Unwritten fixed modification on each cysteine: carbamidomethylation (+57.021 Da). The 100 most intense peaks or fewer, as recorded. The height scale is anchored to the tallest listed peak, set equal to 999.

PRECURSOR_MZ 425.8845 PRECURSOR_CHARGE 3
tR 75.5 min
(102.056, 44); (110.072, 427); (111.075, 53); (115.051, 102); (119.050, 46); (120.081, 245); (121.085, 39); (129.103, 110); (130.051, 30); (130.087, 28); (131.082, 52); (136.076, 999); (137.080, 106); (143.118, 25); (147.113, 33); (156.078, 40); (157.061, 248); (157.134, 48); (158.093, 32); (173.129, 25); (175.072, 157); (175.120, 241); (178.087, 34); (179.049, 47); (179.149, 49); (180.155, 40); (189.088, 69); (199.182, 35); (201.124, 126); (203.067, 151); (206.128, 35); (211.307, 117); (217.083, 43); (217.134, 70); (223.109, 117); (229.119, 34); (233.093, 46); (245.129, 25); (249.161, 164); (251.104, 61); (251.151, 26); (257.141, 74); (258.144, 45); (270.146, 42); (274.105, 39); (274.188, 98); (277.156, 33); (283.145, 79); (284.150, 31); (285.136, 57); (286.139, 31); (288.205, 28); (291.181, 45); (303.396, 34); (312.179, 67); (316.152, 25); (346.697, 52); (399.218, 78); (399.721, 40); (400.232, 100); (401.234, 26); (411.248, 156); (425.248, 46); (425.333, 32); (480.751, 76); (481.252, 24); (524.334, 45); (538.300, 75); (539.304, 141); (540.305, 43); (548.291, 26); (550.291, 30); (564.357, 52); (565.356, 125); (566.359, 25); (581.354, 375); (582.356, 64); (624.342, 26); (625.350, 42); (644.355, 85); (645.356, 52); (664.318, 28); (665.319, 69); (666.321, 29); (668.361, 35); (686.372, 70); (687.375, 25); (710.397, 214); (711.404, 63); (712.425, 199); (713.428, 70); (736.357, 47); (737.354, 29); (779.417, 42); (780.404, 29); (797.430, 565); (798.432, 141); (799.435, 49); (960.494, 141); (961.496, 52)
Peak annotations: 136.08 imm Y; 797.43 y_7+; 110.07 imm H; 581.35 y_5+; 175.12 y_1+; 710.40 y_6+; 249.16 int IY-CO; 175.07 a_2+; 411.25 y_3+; 203.07 b_2+; 960.49 y_8+; 798.43 y_7+ isotope; 201.12 int DI-CO; 223.11 int YS-CO; 137.08 imm Y isotope; 274.19 y_2+; 399.22 y_7++; 480.75 y_8++; 189.09 int SE-CO; 582.36 y_5+ isotope; 711.40 y_6+ isotope; 251.10 int YS; 111.08 imm H isotope; 961.50 y_8+ isotope; 346.70 y_6-H2O++; 799.44 y_7+ 2nd isotope; 233.09 int YS-H2O; 524.33 y_4+; 291.18 y_5++; 102.06 imm E; 217.08 int SE; 779.42 y_7-H2O+; 399.72 y_7++ isotope; 274.11 int SEG; 206.13 y_3++; 229.12 int DI; 277.16 int IY; 158.09 y_1-NH3+; 780.40 y_7-NH3+; 251.15 int LH; 316.15 b_3+; 481.25 y_8++ isotope
Shortlist: {"SDIYSEGLHVR": "99%"}
Modified residues: none | Molecular formula: C55H86N16O19 | Calculated mass: 1274.6255 Da | Precursor mass error: +4.8 ppm | Explained intensity: 61% | Bonds covered: 9 of 10 | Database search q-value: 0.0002 | Observed mass: 1274.632 Da

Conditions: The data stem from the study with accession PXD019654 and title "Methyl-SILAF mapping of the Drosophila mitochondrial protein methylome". Taxonomy: Drosophila melanogaster. Digestion protease: trypsin. The experiment used HCD for fragmentation.